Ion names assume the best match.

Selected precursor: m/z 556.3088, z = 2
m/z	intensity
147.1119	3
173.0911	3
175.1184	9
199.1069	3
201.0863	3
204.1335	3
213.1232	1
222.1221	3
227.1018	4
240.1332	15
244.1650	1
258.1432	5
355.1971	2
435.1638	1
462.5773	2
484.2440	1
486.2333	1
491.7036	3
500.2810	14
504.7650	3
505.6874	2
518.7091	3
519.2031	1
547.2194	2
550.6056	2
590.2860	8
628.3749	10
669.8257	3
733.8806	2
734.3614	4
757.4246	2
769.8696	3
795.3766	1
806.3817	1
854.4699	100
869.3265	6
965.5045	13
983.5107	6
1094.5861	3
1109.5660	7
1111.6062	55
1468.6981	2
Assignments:
m/z 175.1184: y1
m/z 199.1069: internal-EP-CO
m/z 227.1018: internal-EP
m/z 240.1332: b2-H2O
m/z 258.1432: b2
m/z 355.1971: b3
m/z 484.2440: b4
m/z 500.2810: y4
m/z 628.3749: y5
m/z 757.4246: y6
m/z 854.4699: y7
m/z 965.5045: y8-H2O
m/z 983.5107: y8
m/z 1111.6062: parent
Proposed sequence: KEPEKPIDR (prob. 99%)
Elemental formula: C48H82N14O16; Calculated monoisotopic mass: 1110.6033 Da; Protein: Histone deacetylase complex subunit SAP18 (SAP18, O00422); Residues: 14-22; Observed mass: 1110.603 Da; Order not fixed by the main ion series: P6-D8

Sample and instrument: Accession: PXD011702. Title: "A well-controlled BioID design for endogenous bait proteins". Sample source (organism): Homo sapiens. Recorded for this sample: strain: HCT116; material: cells; treatment: doxorubicin and biotin; dose: doxorubicin 1 µM; biotin 50 µM; time: 24 h; medium: McCoy's 5A with dialyzed FBS; extract: streptavidin enrichment of biotinylated proteins. Peptides were generated by digestion with trypsin. Instrument for these spectra: Q Exactive. Charge deconvolution was applied to those fragments whose charge was readable.